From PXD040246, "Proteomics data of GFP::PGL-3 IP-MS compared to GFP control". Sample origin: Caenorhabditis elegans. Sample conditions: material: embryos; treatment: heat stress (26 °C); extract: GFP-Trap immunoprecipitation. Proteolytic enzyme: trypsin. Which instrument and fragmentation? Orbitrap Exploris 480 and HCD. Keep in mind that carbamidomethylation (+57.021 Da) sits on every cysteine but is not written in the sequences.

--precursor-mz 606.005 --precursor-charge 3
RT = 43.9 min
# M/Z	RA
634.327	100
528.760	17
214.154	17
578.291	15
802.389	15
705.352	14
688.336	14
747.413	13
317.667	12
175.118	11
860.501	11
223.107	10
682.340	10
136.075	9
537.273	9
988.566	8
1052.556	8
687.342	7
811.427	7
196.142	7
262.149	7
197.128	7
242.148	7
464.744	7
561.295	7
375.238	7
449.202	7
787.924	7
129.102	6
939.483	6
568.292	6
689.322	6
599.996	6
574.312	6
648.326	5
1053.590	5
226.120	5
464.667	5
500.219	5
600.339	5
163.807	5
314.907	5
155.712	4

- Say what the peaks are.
  y1 (175.118) | y4 (537.273) | y5 (634.327) | y5²⁺ (317.667) | y6 (747.413) | y7 (860.501) | y8 (988.566) | y13²⁺ (787.924) | b2 (242.148) | b5-NH3 (568.292) | b6-H2O (682.340) | b7-NH3 (811.427) | b8-NH3 (939.483) | b9-NH3 (1052.556) | a2 (214.154) | precursor-H2O³⁺ (599.996)

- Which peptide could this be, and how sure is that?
  QLTELDKQILPQSFR
Probability correct: 99%
Other contenders: -